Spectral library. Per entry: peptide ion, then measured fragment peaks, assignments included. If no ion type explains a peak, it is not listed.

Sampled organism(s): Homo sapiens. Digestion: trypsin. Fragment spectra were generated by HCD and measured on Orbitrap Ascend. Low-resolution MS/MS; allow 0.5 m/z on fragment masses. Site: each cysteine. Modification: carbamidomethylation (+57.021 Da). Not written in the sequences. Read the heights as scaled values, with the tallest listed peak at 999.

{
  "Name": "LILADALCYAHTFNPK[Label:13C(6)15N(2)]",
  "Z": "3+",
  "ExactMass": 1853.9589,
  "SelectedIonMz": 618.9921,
  "mass_to_charge": [155.07,199.21,227.13,234.15,235.10,252.13,366.25,484.32,493.39,513.40,573.27,614.30,629.74,665.31,722.87,734.35,751.55,758.39,814.97,822.54,823.59,985.53,1145.58,1258.70],
  "intensity": [90,780,340,147,999,213,149,67,88,82,160,167,131,174,319,114,214,295,323,217,75,263,268,97],
  "annotation": ["y1","a2","b2","y2-H2O","y2-NH3","y2","y3","y8-H2O²⁺","y8²⁺","y4","y9²⁺","y5","y10²⁺","y11²⁺","y12²⁺","y6-NH3","y6","y13²⁺","y14²⁺","y7","y7 13C","y8","y9","y10"]
}
Confidence: almost certain, 99%

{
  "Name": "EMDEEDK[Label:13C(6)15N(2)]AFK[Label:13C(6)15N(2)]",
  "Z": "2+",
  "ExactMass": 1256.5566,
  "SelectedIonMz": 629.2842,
  "mass_to_charge": [137.11,155.08,233.05,302.17,358.15,373.27,509.32,620.31,624.40,753.50,864.52,882.51,938.37,997.61,1085.54],
  "intensity": [365,173,228,114,340,224,184,999,264,315,73,208,178,765,86],
  "annotation": ["y1-H2O","y1","a2","y2","b3-H2O","y3","y4","parent-H2O²⁺","y5","y6","y7-H2O","y7","b8-H2O","y8","b9-H2O"]
}
Confidence: almost certain, 99%

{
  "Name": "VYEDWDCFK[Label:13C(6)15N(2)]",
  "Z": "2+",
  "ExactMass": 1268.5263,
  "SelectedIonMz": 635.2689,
  "mass_to_charge": [136.08,155.07,159.06,235.11,263.09,444.23,445.24,462.19,577.25,578.43,626.37,763.38,878.44,989.40,1007.50,1170.49],
  "intensity": [999,131,156,702,141,146,164,330,374,146,402,436,593,237,888,345],
  "annotation": ["immonium Y","y1","immonium W","a2","b2","y3-H2O","y3-NH3","y3","y4","y4 13C","parent-H2O²⁺","y5","y6","y7-H2O","y7","y8"]
}
Confidence: almost certain, 99%